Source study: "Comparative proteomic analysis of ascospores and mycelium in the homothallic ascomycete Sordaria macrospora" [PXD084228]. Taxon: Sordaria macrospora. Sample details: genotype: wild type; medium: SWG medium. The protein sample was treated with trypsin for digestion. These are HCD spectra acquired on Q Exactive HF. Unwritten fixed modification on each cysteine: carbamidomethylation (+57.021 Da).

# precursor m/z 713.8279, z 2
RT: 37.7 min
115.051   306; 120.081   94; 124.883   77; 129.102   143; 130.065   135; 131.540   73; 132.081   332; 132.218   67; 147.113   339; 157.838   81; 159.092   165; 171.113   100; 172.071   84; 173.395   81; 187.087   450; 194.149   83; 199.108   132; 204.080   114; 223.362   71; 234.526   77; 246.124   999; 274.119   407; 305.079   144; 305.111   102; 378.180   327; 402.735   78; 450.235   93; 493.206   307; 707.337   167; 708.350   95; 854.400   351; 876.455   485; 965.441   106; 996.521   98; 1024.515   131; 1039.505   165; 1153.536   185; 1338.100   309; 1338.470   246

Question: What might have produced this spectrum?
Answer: SWNGQFTIDCAK (99%)

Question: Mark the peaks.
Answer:
mz,ion
120.081,immonium F
129.102,y1-H2O
147.113,y1
159.092,immonium W
172.071,int(NG)
246.124,a2
274.119,b2
378.180,y3
493.206,y4
707.337,y6
854.400,y7
965.441,y8-NH3
1039.505,y9
1153.536,y10

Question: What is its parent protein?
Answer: Peptidase A1 domain-containing protein (SMACR_03712, A0A8S8ZYK3), residues 309 to 320.

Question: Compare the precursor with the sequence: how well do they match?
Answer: theoretical_mz=713.8246; error=+4.6 ppm.